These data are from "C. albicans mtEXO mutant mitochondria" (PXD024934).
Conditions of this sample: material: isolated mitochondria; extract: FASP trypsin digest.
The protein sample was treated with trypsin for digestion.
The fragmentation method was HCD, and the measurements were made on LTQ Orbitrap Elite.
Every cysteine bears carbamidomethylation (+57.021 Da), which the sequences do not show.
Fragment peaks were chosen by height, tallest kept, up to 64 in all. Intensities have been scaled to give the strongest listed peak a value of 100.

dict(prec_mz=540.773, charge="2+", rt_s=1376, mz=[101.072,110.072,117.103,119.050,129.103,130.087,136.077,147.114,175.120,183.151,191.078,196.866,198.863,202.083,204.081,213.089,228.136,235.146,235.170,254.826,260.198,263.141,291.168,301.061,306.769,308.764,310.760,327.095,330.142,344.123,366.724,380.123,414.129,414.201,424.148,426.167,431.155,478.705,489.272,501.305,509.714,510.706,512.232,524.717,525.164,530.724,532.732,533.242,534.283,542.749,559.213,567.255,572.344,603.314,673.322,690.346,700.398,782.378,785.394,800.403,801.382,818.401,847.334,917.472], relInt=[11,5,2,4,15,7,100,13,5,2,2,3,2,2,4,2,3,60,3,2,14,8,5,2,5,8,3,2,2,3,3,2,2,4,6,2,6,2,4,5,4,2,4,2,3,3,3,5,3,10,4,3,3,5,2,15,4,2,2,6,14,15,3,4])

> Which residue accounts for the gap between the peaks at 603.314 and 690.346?
Gap of 87.032 observed, consistent with residue mass 87.032 for serine (S).

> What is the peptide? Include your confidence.
YVQSNNDIK (secure)

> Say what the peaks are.
m/z 147.114: y1
m/z 260.198: y2
m/z 489.272: y4
m/z 603.314: y5
m/z 690.346: y6
m/z 818.401: y7
m/z 917.472: y8
m/z 263.141: b2
m/z 129.103: y1-H2O
m/z 130.087: y1-NH3
m/z 673.322: y6-NH3
m/z 800.403: y7-H2O
m/z 801.382: y7-NH3
m/z 235.146: a2
m/z 202.083: internal SN
m/z 228.136: internal VQ
m/z 330.142: internal QSN
m/z 344.123: internal NND
m/z 431.155: internal SNND
m/z 101.072: imm. Q
m/z 136.077: imm. Y

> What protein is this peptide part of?
Histone H1 (HHO1, A0A1D8PR93), residues 48 to 56.

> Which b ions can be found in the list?
b2.